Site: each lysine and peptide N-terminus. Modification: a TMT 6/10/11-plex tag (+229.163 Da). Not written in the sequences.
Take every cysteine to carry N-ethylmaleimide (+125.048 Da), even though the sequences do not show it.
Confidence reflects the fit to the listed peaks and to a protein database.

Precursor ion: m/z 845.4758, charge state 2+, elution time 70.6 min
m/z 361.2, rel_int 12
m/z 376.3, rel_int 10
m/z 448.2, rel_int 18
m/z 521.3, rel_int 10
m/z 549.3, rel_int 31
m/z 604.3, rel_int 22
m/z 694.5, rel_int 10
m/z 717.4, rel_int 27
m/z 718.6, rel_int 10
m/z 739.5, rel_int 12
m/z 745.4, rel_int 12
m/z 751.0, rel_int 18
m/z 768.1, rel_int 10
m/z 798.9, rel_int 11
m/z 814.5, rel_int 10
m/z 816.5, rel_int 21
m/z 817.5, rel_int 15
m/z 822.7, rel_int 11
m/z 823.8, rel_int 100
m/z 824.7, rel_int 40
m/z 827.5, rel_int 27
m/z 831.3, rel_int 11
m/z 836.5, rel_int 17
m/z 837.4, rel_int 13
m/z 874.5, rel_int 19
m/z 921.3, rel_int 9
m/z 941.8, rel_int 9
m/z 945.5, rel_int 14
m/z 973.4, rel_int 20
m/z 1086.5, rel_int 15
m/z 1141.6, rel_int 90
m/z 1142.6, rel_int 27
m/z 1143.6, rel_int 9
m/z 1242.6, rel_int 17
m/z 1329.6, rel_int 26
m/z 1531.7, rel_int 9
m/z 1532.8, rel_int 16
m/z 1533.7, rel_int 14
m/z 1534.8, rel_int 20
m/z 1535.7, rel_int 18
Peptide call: MSTPVEVLCK (confident, 99%)
Calculated mass: 1688.9247 Da
Error: +7.3 ppm
Matched intensity: 52%
Cleavages seen: 8 of 9
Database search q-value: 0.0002
From protein: Casein kinase I isoform alpha (Csnk1a1, Q8BK63)
Observed mass: 1688.937 Da
Fragment ions: {"b1+": 361.2, "y1+": 376.3, "b2+": 448.2, "a3+": 521.3, "b3+": 549.3, "y2+": 604.3, "y3+": 717.4, "y3+ 13C": 718.6, "b5+": 745.4, "y4+": 816.5, "parent-H2O++": 836.5, "b6+": 874.5, "y5+": 945.5, "b7+": 973.4, "b8+": 1086.5, "y7+": 1141.6, "y7+ 13C": 1142.6, "y8+": 1242.6, "y9+": 1329.6}

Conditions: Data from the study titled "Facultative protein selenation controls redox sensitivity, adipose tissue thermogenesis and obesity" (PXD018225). The sample analysed here came from Mus musculus. The proteins underwent trypsin digestion. MS2 spectra: CID, acquired on LTQ Orbitrap Velos. Fragments were measured at unit resolution, so match them within 0.5 m/z.